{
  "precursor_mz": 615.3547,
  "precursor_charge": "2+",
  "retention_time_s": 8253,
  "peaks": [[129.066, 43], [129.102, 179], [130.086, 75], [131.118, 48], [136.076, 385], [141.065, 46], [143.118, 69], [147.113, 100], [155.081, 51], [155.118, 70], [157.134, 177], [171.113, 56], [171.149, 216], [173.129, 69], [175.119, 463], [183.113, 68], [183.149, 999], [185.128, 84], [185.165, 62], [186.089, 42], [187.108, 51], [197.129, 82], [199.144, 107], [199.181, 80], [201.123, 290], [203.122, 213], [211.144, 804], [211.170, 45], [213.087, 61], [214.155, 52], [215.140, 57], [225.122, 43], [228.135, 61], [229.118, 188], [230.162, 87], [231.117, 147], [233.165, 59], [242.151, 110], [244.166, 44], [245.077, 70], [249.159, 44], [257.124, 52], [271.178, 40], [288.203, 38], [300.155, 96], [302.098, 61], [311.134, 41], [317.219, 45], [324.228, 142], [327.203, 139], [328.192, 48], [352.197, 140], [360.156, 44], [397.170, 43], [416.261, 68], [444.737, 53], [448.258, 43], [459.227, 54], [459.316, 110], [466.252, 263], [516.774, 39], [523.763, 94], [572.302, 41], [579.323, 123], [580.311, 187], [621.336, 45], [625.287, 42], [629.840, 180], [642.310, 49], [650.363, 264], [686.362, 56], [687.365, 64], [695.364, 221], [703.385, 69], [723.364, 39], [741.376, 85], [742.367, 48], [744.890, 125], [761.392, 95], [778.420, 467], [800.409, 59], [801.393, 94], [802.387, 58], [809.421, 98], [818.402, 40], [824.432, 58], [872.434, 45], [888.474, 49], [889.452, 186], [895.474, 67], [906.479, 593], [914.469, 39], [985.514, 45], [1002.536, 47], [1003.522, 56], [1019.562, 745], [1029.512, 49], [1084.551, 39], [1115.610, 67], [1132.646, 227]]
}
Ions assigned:
mz,ion
175.12,y1
288.20,y2
416.26,y3
579.32,y4
650.36,y5
778.42,y6
906.48,y7
1019.56,y8
1132.65,y9
211.14,b2
324.23,b3
271.18,y2-NH3
761.39,y6-NH3
889.45,y7-NH3
1002.54,y8-NH3
1115.61,y9-NH3
183.15,a2
214.16,int. LQ-CO
242.15,int. LQ
257.12,int. QQ
136.08,immonium Y
Peptide candidates:
#1 PLLQQAYQLR (prob. 99%)
Modified residues: none | Formula: C56H92N16O15 | Theoretical neutral mass: 1228.6928 Da | Precursor error: +1.7 ppm | Share of listed intensity explained: 48% | Cleavages seen: 9 of 9 | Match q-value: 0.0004 | Taxon: Cupriavidus metallidurans | Neutral mass: 1228.695 Da | Cleavage: one end was not made by the enzyme | Residues whose order the peaks leave open: none

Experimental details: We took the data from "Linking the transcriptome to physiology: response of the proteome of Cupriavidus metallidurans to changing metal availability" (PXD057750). Origin (species): Cupriavidus metallidurans CH34. Experimental condition: medium: Tris-buffered mineral salt medium with sodium gluconate. The protein sample was treated with trypsin for digestion. Run on Orbitrap Exploris 480, fragmented with HCD.